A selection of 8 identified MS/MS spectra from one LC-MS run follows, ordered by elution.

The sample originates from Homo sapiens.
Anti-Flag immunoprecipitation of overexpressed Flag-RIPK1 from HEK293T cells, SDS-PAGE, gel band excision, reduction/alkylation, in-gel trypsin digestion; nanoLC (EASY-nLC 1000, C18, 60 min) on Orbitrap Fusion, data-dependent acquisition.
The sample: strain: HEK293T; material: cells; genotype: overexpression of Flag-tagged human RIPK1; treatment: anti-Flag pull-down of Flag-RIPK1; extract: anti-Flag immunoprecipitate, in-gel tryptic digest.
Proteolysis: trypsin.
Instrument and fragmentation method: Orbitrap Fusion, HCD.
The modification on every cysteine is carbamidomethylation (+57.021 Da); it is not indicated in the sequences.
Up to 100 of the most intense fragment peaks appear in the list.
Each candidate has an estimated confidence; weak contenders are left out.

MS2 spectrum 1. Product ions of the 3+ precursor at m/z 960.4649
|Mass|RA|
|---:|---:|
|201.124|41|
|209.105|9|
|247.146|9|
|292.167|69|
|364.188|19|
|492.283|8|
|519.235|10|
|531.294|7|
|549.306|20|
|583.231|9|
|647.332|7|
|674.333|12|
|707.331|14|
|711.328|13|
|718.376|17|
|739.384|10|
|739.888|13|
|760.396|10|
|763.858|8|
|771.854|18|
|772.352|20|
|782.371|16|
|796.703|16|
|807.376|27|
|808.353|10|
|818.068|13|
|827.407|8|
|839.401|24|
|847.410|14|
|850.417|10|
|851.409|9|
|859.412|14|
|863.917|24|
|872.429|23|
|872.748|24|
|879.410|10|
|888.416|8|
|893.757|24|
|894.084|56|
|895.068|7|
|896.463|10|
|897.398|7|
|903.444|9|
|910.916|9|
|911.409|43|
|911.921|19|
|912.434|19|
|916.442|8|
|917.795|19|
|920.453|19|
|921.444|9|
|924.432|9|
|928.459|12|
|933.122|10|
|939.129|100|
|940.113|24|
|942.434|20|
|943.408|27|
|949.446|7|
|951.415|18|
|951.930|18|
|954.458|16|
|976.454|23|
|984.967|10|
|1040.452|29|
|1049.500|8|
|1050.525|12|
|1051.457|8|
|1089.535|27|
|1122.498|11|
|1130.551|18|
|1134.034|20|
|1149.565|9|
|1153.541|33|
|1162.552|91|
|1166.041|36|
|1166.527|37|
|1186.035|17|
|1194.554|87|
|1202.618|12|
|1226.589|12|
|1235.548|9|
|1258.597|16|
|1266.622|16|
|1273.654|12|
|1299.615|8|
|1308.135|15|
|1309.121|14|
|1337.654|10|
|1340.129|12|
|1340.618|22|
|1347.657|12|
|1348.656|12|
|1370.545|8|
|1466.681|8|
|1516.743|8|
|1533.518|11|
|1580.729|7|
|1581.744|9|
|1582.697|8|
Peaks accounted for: 583.231 [y4]; 711.328 [y5]; 782.371 [y6]; 911.409 [y7]; 1040.452 [y8]; 1153.541 [y9]; 1266.622 [y10]; 1337.654 [y11]; 1466.681 [y12]; 1580.729 [y13]; 859.412 [y14++]; 1166.041 [y19++]; 1194.554 [y20++]; 1258.597 [y21++]; 839.401 [y21+++]; 1340.129 [y22++]; 893.757 [y22+++]; 201.124 [b2]; 364.188 [b3]; 492.283 [b4]; 549.306 [b5]; 760.396 [b7]; 1162.552 [b10]; 1299.615 [b11]; 707.331 [b12++]; 771.854 [b13++]; 807.376 [b14++]; 863.917 [b15++]; 920.453 [b16++]; 984.967 [b17++]; 1049.500 [b18++]; 519.235 [y4-CH4SO]; 647.332 [y5-CH4SO]; 847.410 [y7-CH4SO]; 1089.535 [y9-CH4SO]; 1202.618 [y10-CH4SO]; 1273.654 [y11-CH4SO]; 1516.743 [y13-CH4SO]; 827.407 [y14-CH4SO++]; 1051.457 [y17-H2O++]; 1134.034 [y19-CH4SO++]; 1186.035 [y20-NH3++]; 1226.589 [y21-CH4SO++]; 531.294 [b5-H2O]; 976.454 [b17-NH3++]; 939.129 [precursor-CH4SO+++]; 954.458 [precursor-H2O+++]; 292.167 [YK internal]; 772.352 [b13++ isotope]; 894.084 [y22+++ isotope]; 1581.744 [y13 isotope]
Top hit: TVYKGPNCIEHNEALLEEAKM(ox)M(ox)NR (0.99)

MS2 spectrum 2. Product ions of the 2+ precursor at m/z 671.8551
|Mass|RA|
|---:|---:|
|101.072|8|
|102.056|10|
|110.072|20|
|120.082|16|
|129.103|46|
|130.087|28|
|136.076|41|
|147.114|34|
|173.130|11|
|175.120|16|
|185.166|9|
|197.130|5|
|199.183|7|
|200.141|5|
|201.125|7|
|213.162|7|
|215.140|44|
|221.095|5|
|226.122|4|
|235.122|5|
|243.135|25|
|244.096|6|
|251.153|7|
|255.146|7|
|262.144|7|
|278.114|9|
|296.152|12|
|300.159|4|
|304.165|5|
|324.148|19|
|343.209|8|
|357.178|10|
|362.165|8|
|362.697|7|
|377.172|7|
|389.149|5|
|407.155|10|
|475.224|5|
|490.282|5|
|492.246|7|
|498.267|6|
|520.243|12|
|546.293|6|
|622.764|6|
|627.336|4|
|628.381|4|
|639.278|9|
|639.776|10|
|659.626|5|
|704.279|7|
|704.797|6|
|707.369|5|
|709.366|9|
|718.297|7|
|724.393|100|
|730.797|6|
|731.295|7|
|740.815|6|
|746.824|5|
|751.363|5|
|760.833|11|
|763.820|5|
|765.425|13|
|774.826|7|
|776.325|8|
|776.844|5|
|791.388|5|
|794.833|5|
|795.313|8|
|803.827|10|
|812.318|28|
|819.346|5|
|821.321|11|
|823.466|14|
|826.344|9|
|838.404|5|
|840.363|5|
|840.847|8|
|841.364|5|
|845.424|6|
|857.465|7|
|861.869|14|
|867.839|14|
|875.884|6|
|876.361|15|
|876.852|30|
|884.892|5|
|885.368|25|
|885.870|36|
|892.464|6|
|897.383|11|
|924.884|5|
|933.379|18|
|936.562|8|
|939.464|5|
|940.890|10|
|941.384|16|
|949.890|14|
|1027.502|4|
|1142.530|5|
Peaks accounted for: 175.120 [y1]; 343.209 [y3]; 490.282 [y4]; 627.336 [y5]; 724.393 [y6]; 362.697 [y6++]; 823.466 [y7]; 221.095 [b2]; 278.114 [b3]; 407.155 [b4]; 520.243 [b5]; 707.369 [y6-NH3]; 389.149 [b4-H2O]; 492.246 [a5]; 244.096 [GGE internal]; 300.159 [GEL internal]; 357.178 [GGEL internal]; 102.056 [imm E]; 110.072 [imm H]; 120.082 [imm F]; 136.076 [imm Y]
Top hit: YGGELVPHFPAR (0.99)

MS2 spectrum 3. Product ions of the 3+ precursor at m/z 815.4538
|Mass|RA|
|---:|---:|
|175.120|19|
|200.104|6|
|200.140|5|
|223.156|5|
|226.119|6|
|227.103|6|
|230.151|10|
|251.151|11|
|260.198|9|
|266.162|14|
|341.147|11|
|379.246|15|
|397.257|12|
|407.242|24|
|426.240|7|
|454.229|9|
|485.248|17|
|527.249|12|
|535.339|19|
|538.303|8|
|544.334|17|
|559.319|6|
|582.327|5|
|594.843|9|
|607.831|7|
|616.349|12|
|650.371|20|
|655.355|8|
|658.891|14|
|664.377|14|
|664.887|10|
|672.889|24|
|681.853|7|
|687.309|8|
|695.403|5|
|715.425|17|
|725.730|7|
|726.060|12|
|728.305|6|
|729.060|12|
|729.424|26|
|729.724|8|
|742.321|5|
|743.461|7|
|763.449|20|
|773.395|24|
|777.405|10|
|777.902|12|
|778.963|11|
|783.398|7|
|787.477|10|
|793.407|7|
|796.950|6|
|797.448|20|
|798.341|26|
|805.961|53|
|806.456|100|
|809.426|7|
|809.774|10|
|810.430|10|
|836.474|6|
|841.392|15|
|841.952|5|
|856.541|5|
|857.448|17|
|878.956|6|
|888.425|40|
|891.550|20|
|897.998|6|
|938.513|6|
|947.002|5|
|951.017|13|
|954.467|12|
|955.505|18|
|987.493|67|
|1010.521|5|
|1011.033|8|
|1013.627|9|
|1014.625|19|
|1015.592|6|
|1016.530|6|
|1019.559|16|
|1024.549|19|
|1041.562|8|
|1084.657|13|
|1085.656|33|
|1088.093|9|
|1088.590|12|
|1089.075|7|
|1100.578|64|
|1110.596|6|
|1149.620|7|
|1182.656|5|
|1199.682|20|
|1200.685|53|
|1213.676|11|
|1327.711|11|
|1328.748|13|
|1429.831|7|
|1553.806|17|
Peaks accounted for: 260.198 [y2]; 397.257 [y3]; 544.334 [y4]; 773.395 [y6]; 888.425 [y7]; 987.493 [y8]; 1100.578 [y9]; 1213.676 [y10]; 1327.711 [y11]; 1553.806 [y13]; 777.405 [y13++]; 897.998 [y15++]; 955.505 [y16++]; 1019.559 [y17++]; 1088.093 [y18++]; 725.730 [y18+++]; 407.242 [b4]; 535.339 [b5]; 650.371 [b6]; 763.449 [b7]; 891.550 [b8]; 559.319 [b10++]; 616.349 [b11++]; 672.889 [b12++]; 729.424 [b13++]; 778.963 [b14++]; 836.474 [b15++]; 951.017 [b17++]; 1024.549 [b18++]; 1149.620 [b20++]; 379.246 [y3-H2O]; 485.248 [y8-H2O++]; 655.355 [y11-H2O++]; 947.002 [y16-NH3++]; 1011.033 [y17-NH3++]; 607.831 [b11-NH3++]; 664.377 [b12-NH3++]; 809.774 [precursor-NH3+++]; 223.156 [IH-CO internal]; 227.103 [PE internal]; 251.151 [IH internal]; 266.162 [HK internal]; 341.147 [PEN internal]; 454.229 [PENI internal]; 726.060 [y18+++ isotope]; 777.902 [y13++ isotope]; 1088.590 [y18++ isotope]
Top hit: GVIHKDLKPENILVDNDFHIK (0.99)

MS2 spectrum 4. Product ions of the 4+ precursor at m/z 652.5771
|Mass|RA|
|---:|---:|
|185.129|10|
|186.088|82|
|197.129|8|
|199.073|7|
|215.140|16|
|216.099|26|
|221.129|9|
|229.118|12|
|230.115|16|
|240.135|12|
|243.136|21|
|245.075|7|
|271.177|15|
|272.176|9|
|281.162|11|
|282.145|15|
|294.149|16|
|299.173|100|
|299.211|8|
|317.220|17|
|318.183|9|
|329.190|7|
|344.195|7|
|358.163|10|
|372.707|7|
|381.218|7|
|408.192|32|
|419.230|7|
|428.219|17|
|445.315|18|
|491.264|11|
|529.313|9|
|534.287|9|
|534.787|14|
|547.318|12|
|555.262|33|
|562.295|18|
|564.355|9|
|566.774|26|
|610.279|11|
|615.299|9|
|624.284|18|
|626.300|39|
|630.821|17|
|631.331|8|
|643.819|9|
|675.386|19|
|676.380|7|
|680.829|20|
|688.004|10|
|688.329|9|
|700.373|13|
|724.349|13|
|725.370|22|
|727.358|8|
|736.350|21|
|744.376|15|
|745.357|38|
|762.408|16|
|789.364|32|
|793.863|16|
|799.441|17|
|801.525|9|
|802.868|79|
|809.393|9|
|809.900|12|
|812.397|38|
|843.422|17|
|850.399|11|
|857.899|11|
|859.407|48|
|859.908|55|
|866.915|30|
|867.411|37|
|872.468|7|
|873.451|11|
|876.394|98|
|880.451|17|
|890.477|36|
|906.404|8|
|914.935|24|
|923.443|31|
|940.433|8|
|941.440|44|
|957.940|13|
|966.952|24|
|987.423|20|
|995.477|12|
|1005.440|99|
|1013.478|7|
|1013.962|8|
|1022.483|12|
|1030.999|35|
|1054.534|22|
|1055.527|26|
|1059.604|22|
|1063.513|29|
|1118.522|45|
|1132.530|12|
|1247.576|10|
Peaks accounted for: 317.220 [y3]; 880.451 [y7]; 995.477 [y8]; 1132.530 [y9]; 566.774 [y9++]; 1247.576 [y10]; 624.284 [y10++]; 680.829 [y11++]; 745.357 [y12++]; 802.868 [y13++]; 859.407 [y14++]; 923.443 [y15++]; 966.952 [y16++]; 1030.999 [y17++]; 789.364 [y20+++]; 299.211 [b3]; 547.318 [b5]; 675.386 [b6]; 762.408 [b7]; 890.477 [b8]; 700.373 [y6-NH3]; 736.350 [y12-H2O++]; 793.863 [y13-H2O++]; 850.399 [y14-H2O++]; 914.935 [y15-NH3++]; 957.940 [y16-H2O++]; 1022.483 [y17-NH3++]; 529.313 [b5-H2O]; 329.190 [b6-H2O++]; 372.707 [b7-H2O++]; 872.468 [b8-H2O]; 873.451 [b8-NH3]; 318.183 [LGF internal]; 358.163 [IDE internal]; 419.230 [LGFT internal]; 859.908 [y14++ isotope]
Top hit: KLGFTQSQIDEIDHDYERDGLK (0.99)
Likely co-fragmented peptide: NALESYAFNM(ox)K (2+), giving 186.088 [b2]; 294.149 [y2]; 299.173 [b3]; 408.192 [y3]; 555.262 [y4]; 626.300 [y5]; 876.394 [y7]; 1005.440 [y8]; 1118.522 [y9]

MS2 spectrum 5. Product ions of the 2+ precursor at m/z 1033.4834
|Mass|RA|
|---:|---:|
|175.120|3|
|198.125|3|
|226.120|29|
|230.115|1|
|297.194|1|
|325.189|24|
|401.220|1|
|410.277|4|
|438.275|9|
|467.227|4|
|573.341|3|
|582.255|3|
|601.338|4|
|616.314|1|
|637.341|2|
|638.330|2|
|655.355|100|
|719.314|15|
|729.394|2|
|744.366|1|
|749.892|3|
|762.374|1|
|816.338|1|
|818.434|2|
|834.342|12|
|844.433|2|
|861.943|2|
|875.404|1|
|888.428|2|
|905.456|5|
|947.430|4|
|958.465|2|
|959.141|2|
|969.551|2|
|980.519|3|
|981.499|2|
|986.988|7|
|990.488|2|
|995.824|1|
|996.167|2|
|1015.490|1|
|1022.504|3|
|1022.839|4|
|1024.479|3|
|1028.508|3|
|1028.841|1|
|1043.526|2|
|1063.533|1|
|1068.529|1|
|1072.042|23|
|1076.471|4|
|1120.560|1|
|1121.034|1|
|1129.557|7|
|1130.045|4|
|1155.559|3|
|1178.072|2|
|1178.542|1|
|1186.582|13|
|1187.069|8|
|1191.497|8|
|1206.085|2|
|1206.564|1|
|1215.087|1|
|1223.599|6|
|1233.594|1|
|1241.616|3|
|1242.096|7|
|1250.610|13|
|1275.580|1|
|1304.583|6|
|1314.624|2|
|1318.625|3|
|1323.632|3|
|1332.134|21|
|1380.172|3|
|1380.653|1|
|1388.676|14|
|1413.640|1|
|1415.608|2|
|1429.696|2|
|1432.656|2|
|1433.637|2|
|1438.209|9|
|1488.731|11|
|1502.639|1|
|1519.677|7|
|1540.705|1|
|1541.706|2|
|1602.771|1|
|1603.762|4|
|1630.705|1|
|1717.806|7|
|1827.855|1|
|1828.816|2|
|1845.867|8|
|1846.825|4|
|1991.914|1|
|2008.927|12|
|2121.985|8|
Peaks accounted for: 175.120 [y1]; 467.227 [y3]; 582.255 [y4]; 719.314 [y5]; 834.342 [y6]; 947.430 [y7]; 1076.471 [y8]; 1191.497 [y9]; 1304.583 [y10]; 1519.677 [y12]; 990.488 [b9]; 816.338 [y6-H2O]; 1415.608 [y11-NH3]; 1502.639 [y12-NH3]; 1630.705 [y13-NH3]; 401.220 [b4-H2O]; 616.314 [b6-H2O]; 744.366 [b7-H2O]; 1024.479 [precursor-H2O++]
Top hit: LGFTQSQIDEIDHDYER (0.99)

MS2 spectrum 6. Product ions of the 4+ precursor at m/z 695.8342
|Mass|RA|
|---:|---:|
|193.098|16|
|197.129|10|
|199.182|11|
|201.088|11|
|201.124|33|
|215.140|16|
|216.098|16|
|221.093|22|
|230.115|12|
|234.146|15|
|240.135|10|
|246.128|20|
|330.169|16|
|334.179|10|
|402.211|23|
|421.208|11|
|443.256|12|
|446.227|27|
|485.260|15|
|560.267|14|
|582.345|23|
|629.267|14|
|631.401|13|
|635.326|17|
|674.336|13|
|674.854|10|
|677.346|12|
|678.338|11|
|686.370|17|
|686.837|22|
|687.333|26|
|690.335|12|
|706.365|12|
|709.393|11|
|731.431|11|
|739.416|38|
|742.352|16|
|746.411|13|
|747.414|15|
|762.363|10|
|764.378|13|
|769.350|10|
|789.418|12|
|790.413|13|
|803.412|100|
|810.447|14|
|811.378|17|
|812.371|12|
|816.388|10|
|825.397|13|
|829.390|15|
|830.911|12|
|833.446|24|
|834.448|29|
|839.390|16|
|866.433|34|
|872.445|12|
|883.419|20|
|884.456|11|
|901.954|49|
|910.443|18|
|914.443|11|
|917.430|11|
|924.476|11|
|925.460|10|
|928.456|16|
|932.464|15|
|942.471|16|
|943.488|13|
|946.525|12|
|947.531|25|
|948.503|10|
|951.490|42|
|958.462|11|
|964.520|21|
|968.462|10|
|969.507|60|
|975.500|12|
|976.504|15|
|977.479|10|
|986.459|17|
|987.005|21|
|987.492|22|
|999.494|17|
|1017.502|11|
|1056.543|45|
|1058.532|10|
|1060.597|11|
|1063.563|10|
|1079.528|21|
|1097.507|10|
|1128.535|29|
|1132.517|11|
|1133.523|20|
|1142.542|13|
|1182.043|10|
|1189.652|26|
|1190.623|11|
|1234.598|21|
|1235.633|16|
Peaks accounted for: 635.326 [y5]; 706.365 [y6]; 803.412 [y7]; 402.211 [y7++]; 932.464 [y8]; 1079.528 [y9]; 629.267 [b5]; 742.352 [b6]; 942.471 [b8]; 1142.542 [b10]; 739.416 [y7-CH4SO]; 914.443 [y8-H2O]; 811.378 [y14-NH3++]; 825.397 [b7-H2O]; 924.476 [b8-H2O]; 925.460 [b8-NH3]
Top hit: AYHEQLTVAEITNACFEPANQM(ox)VK (0.90)
Likely co-fragmented peptide: GYISPYFINTSK (2+), giving 221.093 [b2]; 234.146 [y2]; 334.179 [b3]; 421.208 [b4]; 709.393 [y6]; 969.507 [y8]; 1056.543 [y9]

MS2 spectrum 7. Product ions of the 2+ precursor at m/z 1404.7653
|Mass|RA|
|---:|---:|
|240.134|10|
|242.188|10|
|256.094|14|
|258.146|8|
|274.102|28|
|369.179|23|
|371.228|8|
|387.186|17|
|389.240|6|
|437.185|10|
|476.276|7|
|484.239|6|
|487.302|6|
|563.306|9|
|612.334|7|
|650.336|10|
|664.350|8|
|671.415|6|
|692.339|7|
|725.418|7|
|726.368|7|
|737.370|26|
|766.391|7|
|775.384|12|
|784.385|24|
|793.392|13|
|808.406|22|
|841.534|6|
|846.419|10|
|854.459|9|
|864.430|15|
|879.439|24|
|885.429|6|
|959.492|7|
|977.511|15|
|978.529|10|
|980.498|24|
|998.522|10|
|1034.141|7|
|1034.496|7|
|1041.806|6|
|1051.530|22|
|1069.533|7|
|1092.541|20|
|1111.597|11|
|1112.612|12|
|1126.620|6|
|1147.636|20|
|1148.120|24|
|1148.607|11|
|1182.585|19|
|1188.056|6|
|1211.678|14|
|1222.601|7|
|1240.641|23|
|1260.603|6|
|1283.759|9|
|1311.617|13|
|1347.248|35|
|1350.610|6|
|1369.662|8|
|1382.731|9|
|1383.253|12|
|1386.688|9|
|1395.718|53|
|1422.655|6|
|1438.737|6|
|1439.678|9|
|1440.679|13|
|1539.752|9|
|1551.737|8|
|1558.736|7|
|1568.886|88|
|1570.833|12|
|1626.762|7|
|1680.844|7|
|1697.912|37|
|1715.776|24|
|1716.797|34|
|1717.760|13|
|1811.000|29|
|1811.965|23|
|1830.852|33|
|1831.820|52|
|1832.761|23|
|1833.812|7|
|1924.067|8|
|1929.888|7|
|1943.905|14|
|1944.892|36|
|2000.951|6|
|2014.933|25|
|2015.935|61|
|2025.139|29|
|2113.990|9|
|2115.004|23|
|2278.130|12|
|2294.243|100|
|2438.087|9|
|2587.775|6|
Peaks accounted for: 487.302 [y5]; 671.415 [y7]; 841.534 [y9]; 1283.759 [y14]; 1568.886 [y17]; 1697.912 [y18]; 1811.000 [y19]; 1924.067 [y20]; 2025.139 [y21]; 2294.243 [y24]; 1147.636 [y24++]; 1211.678 [y25++]; 1347.248 [y28++]; 274.102 [b3]; 387.186 [b4]; 612.334 [b6]; 784.385 [b8]; 885.429 [b9]; 998.522 [b10]; 1111.597 [b11]; 1240.641 [b12]; 1438.737 [b14]; 1069.533 [b22++]; 256.094 [b3-H2O]; 369.179 [b4-H2O]; 980.498 [b10-H2O]; 484.239 [PGDTI internal]
Top hit: DGTLKPGDTIIEPTSGNTGIGLALAAAVR (0.99)
Likely co-fragmented peptide: EKLCYVALDFEQEMATAASSSSLEK (2+), giving 258.146 [b2]; 371.228 [b3]; 389.240 [y3]; 563.306 [y5]; 650.336 [y6]; 737.370 [y7]; 793.392 [b6]; 808.406 [y8]; 864.430 [b7]; 879.439 [y9]; 977.511 [b8]; 1051.530 [y11]; 1092.541 [b9]; 1311.617 [y13]; 1715.776 [y16]; 2014.933 [y19]; 2113.990 [y20]

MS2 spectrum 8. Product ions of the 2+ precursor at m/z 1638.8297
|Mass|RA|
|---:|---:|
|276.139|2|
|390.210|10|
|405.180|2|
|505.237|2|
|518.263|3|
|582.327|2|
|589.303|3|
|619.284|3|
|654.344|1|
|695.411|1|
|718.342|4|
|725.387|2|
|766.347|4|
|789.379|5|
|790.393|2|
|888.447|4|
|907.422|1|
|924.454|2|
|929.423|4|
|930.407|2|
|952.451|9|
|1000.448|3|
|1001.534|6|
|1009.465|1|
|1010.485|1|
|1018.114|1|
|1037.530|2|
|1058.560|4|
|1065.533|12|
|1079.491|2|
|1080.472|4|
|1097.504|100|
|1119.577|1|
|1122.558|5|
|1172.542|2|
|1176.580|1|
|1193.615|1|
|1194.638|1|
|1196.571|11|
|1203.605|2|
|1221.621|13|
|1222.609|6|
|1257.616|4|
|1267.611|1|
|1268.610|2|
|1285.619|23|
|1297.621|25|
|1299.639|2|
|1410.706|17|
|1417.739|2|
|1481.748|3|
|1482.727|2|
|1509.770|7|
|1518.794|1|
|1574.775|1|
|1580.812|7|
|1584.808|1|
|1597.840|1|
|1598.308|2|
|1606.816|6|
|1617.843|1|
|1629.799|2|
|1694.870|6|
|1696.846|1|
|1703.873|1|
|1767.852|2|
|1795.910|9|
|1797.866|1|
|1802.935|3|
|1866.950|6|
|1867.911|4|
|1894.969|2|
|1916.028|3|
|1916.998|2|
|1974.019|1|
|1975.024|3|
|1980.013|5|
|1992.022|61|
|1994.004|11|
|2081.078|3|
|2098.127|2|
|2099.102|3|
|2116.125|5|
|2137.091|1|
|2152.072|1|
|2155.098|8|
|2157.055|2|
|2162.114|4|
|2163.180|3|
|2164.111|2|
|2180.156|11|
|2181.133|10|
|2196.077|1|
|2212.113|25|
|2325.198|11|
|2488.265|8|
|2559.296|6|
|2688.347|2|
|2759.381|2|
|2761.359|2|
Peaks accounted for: 390.210 [y3]; 505.237 [y4]; 619.284 [y5]; 766.347 [y6]; 929.423 [y7]; 1000.448 [y8]; 1097.504 [y9]; 1196.571 [y10]; 1297.621 [y11]; 1410.706 [y12]; 1509.770 [y13]; 1580.812 [y14]; 1694.870 [y15]; 1795.910 [y16]; 1894.969 [y17]; 1992.022 [y18]; 2155.098 [y19]; 2212.113 [y20]; 2325.198 [y21]; 2488.265 [y22]; 2559.296 [y23]; 2688.347 [y24]; 2759.381 [y25]; 276.139 [b2]; 405.180 [b3]; 518.263 [b4]; 589.303 [b5]; 718.342 [b6]; 789.379 [b7]; 952.451 [b8]; 1065.533 [b9]; 1122.558 [b10]; 1285.619 [b11]; 1481.748 [b13]; 1696.846 [b15]; 1767.852 [b16]; 1866.950 [b17]; 1980.013 [b18]; 2081.078 [b19]; 2180.156 [b20]; 1079.491 [y9-H2O]; 1080.472 [y9-NH3]; 1974.019 [y18-H2O]; 1975.024 [y18-NH3]; 2137.091 [y19-H2O]; 654.344 [b6-CH4SO]; 725.387 [b7-CH4SO]; 888.447 [b8-CH4SO]; 1001.534 [b9-CH4SO]; 1058.560 [b10-CH4SO]; 1221.621 [b11-CH4SO]; 1267.611 [b11-H2O]; 1268.610 [b11-NH3]; 1417.739 [b13-CH4SO]; 1518.794 [b14-CH4SO]; 1703.873 [b16-CH4SO]; 1802.935 [b17-CH4SO]; 1916.028 [b18-CH4SO]; 2162.114 [b20-H2O]; 924.454 [a8]; 1257.616 [a11]; 1606.816 [precursor-CH4SO++]; 1629.799 [precursor-H2O++]; 582.327 [PVTNAV internal]
Top hit: M(ox)KEIAEAYLGYPVTNAVITVPAYFNDSQR (0.99)